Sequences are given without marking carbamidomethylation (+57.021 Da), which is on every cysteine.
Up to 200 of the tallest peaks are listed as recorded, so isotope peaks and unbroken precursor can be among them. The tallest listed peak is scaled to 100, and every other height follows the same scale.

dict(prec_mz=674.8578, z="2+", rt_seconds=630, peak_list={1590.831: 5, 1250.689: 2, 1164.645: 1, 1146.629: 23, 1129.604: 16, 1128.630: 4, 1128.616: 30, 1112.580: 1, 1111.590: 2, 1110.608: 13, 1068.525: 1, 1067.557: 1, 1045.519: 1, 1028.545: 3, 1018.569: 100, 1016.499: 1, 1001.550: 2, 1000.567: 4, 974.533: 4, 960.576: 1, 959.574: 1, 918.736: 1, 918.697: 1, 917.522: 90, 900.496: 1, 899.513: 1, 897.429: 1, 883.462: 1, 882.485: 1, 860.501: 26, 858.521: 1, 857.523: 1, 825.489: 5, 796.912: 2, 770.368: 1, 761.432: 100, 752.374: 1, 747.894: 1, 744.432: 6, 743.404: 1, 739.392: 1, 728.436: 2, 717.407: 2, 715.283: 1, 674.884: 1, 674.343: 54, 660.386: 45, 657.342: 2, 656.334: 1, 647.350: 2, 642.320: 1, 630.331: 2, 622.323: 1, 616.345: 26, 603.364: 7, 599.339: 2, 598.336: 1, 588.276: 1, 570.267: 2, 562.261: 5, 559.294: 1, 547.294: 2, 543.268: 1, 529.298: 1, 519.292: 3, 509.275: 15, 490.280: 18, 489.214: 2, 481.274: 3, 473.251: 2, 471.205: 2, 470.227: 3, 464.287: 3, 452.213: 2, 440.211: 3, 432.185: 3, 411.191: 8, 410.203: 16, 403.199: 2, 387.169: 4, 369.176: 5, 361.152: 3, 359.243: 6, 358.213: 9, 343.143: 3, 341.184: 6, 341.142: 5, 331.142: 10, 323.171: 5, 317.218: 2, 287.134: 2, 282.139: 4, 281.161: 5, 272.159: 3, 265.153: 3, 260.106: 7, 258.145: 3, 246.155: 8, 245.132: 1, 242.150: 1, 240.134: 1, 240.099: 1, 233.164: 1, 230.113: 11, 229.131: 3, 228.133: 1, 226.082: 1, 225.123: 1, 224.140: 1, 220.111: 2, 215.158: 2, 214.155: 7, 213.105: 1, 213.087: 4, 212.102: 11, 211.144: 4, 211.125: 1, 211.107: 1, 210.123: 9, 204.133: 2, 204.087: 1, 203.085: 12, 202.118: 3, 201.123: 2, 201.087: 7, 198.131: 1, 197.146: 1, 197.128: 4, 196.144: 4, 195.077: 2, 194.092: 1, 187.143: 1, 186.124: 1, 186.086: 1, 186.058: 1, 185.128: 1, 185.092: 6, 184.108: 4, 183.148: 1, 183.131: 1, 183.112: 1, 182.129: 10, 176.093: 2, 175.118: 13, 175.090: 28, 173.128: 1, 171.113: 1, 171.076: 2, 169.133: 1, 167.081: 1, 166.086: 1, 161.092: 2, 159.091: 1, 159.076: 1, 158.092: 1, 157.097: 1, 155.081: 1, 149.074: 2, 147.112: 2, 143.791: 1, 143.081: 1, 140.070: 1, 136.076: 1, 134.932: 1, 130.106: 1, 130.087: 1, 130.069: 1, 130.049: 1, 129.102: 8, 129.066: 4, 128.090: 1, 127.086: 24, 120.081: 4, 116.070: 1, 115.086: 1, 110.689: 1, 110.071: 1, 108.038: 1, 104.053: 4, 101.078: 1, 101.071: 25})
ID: AMQTGVTGIMIAR [confident]
Modifications: none
Elemental formula: C56H101N17O17S2
Calculated monoisotopic mass: 1347.7003 Da
Explained intensity: 62%
Cleavages seen: 11 of 12
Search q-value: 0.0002
Peak assignments: 175.118 -> y1+ +R | 246.155 -> y2+ +A | 359.243 -> y3+ +I | 490.280 -> y4+ +M | 603.364 -> y5+ +I | 660.386 -> y6+ +G | 761.432 -> y7+ +T | 860.501 -> y8+ +V | 917.522 -> y9+ +G | 1018.569 -> y10+ +T | 1146.629 -> y11+ +Q | 203.085 -> b2+ +AM | 331.142 -> b3+ +Q | 489.214 -> b5+ +TG | 588.276 -> b6+ +V | 158.092 -> y1-NH3+ | 229.131 -> y2-NH3+ | 473.251 -> y4-NH3+ | 899.513 -> y9-H2O+ | 900.496 -> y9-NH3+ | 1000.567 -> y10-H2O+ | 1001.550 -> y10-NH3+ | 1128.616 -> y11-H2O+ | 1129.604 -> y11-NH3+ | 630.331 -> y12-H2O++ | 471.205 -> b5-H2O+ | 570.267 -> b6-H2O+ | 175.090 -> a2+ | 129.102 -> int. GV-CO | 157.097 -> int. GV | 159.076 -> int. TG | 171.113 -> int. GI | 173.128 -> int. VT-CO | 183.112 -> int. VT-H2O | 185.128 -> int. IA | 201.123 -> int. VT | 202.118 -> int. QT-CO | 212.102 -> int. QT-H2O | 230.113 -> int. QT | 240.134 -> int. TGV-H2O | 245.132 -> int. IM | 258.145 -> int. TGV | 260.106 -> int. MQ | 272.159 -> int. TGI | 287.134 -> int. QTG | 343.143 -> int. MQT-H2O | 358.213 -> int. IMI | 361.152 -> int. MQT | 403.199 -> int. TGIM | 101.071 -> Imm-Q | 104.053 -> Imm-M | 176.093 -> a2+ M+1 | 204.087 -> b2+ M+1 | 213.105 -> int. QT-H2O M+1

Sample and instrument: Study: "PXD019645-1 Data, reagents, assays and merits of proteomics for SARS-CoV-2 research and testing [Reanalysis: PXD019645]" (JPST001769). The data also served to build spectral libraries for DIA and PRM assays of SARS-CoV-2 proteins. Digestion was done with trypsin. Instrument for these spectra: Orbitrap Fusion Lumos.